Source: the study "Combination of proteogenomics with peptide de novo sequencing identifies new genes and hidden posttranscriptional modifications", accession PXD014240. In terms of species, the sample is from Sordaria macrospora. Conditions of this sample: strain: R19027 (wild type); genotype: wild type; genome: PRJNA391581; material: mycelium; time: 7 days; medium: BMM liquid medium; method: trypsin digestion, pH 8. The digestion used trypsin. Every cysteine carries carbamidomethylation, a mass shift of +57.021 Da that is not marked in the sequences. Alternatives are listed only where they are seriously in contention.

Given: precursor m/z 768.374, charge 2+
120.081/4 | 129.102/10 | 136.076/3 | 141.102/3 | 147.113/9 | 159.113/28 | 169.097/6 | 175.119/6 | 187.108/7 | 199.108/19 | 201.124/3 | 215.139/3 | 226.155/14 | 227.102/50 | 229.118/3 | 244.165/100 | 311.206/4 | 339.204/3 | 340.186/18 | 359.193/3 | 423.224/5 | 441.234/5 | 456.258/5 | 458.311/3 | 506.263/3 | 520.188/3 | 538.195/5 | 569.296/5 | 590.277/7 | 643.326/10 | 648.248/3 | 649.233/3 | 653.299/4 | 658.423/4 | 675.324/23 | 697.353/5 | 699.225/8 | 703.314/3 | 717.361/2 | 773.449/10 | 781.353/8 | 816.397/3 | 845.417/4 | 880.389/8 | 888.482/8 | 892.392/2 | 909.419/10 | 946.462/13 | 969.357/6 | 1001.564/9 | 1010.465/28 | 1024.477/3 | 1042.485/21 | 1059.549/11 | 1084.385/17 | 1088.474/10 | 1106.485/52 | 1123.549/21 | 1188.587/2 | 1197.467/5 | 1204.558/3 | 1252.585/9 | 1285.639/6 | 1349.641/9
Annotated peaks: 120.081 -> immonium F | 129.102 -> y1-H2O+ | 147.113 -> y1+ | 159.113 -> a2+ | 169.097 -> b2-H2O+ | 187.108 -> b2+ | 199.108 -> internal PE-CO | 215.139 -> internal LT | 226.155 -> y2-H2O+ | 227.102 -> internal PE | 244.165 -> y2+ | 340.186 -> internal PEL | 359.193 -> y3+ | 441.234 -> internal PELT | 506.263 -> y4+ | 538.195 -> internal QM[Oxidation]FD | 569.296 -> internal PELTQ | 643.326 -> y11-CH4SO++ | 653.299 -> y5+ | 675.324 -> y11++ | 697.353 -> internal PELTQQ | 717.361 -> y6-CH4SO+ | 781.353 -> y6+ | 845.417 -> y7-CH4SO+ | 892.392 -> y7-NH3+ | 909.419 -> y7+ | 946.462 -> y8-CH4SO+ | 1010.465 -> y8+ | 1059.549 -> y9-CH4SO+ | 1123.549 -> y9+ | 1188.587 -> y10-CH4SO+ | 1252.585 -> y10+ | 1285.639 -> y11-CH4SO+ | 1349.641 -> y11+
What it could be:
  SVPELTQQM[Oxidation]FDPK (99%)
PTMs: oxidation on M9
Molecular formula: C67H106N16O23S
Calculated monoisotopic mass: 1534.7337 Da
Intensity explained: 67%
Backbone bonds with an ion: 11 of 12
Stretches of unproven order: S1-V2